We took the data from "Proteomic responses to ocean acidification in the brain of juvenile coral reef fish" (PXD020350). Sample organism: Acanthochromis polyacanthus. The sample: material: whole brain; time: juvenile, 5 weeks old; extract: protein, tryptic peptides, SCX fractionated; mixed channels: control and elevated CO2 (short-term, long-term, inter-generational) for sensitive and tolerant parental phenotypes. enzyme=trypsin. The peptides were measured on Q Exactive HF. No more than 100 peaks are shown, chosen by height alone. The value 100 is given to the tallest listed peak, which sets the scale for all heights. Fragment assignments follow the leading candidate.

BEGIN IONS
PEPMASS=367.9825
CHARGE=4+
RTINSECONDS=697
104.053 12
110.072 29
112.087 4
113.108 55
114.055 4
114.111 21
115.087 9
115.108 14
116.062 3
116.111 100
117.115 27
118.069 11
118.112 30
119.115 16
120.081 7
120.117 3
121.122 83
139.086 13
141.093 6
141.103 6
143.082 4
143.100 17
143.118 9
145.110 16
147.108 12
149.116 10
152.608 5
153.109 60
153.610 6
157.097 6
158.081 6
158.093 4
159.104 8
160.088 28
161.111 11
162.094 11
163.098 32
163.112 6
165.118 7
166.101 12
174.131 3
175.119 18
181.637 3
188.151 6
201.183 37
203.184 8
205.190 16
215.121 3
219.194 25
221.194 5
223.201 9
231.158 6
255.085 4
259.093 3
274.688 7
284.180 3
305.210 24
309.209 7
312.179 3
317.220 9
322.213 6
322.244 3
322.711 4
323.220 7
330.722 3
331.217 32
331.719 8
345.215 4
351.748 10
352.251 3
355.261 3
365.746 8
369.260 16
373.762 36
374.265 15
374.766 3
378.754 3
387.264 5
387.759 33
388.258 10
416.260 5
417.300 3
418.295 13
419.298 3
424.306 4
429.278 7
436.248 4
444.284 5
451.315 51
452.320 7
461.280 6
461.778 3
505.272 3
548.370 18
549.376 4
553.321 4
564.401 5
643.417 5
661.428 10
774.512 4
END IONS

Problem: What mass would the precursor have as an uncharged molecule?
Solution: 1467.901 Da, calculated as (m/z − 1.00728) × 4.

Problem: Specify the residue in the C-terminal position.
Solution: Lysine, K.

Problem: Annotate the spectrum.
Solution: 116.111 -> reporter ion | 121.122 -> reporter ion | 113.108 -> reporter ion | 451.315 -> y1 | 387.759 -> b4^2 | 331.217 -> b3^2 | 118.112 -> reporter ion | 117.115 -> reporter ion | 305.210 -> whole tag | 114.111 -> reporter ion | 548.370 -> y2 | 119.115 -> reporter ion | 115.108 -> reporter ion | 104.053 -> immonium M | 661.428 -> b3 | 388.258 -> b4^2 13C | 331.719 -> b3^2 13C | 274.688 -> y2^2 | 452.320 -> y1 13C | 461.280 -> b5^2 | 231.158 -> b1^2 | 322.213 -> b3-H2O^2 | 643.417 -> b3-H2O | 549.376 -> y2 13C | 774.512 -> b4 | 112.087 -> immonium R-NH3 | 120.117 -> reporter ion | 461.778 -> b5^2 13C | 378.754 -> b4-H2O^2

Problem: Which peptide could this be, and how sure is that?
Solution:
#1 (itraq8)-RVTIM(ox)PK(itraq8) [0.99]

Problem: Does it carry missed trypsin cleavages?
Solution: Yes: after R1 (1 in all).

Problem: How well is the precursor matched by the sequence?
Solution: Taking 367.9837 as the calculated m/z, the error equals -3.3 ppm.

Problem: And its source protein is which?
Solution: Histone H3 (A0A3Q1FNV0), residues 117 to 123; the same sequence is also encoded elsewhere (other genes: 1).

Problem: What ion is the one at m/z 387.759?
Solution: Peak m/z 387.759 -> b4^2: the first 4 residues (RVTI), charge 2+.